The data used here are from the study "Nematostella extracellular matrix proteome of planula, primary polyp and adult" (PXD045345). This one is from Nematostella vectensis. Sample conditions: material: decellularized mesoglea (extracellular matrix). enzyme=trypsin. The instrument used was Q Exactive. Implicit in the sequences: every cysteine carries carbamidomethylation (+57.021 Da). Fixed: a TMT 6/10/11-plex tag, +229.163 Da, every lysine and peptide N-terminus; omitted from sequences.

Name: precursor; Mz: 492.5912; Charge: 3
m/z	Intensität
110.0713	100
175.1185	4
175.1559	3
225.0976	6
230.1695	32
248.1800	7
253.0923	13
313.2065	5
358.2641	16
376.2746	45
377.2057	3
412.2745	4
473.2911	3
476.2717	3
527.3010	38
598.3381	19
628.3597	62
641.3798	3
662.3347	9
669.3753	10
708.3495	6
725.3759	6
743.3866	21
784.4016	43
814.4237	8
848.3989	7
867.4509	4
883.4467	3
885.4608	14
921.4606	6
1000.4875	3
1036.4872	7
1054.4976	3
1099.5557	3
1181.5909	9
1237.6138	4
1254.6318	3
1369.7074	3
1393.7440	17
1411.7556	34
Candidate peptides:
1. M[+15.9949]VDAADHDK (prob. 0.99)
Formula: C56[13C]8H104N14[15N]2O21S
Bond coverage: 7 of 8
From protein: ADP-ribosylation factor-like protein 8B (NEMVEDRAFT_v1g236613, A7RT65)
Residues: 95-103
Organism: Nematostella vectensis
Cleavage: one end was not made by the enzyme
Order not shown by the fragments: H7-D8
Fragment assignments:
376.2746 y1
628.3597 y3
743.3866 y4
814.4237 y5
885.4608 y6
1000.4875 y7
1099.5557 y8
377.2057 b1
476.2717 b2
662.3347 b4
848.3989 b6
358.2641 y1-H2O
473.2911 y2-H2O
725.3759 y4-H2O
867.4509 y6-H2O
412.2745 b2-CH4SO
527.3010 b3-CH4SO
598.3381 b4-CH4SO
669.3753 b5-CH4SO
784.4016 b6-CH4SO
921.4606 b7-CH4SO
1036.4872 b8-CH4SO
225.0976 int DH-CO
253.0923 int DH
110.0713 immonium H
230.1695 whole tag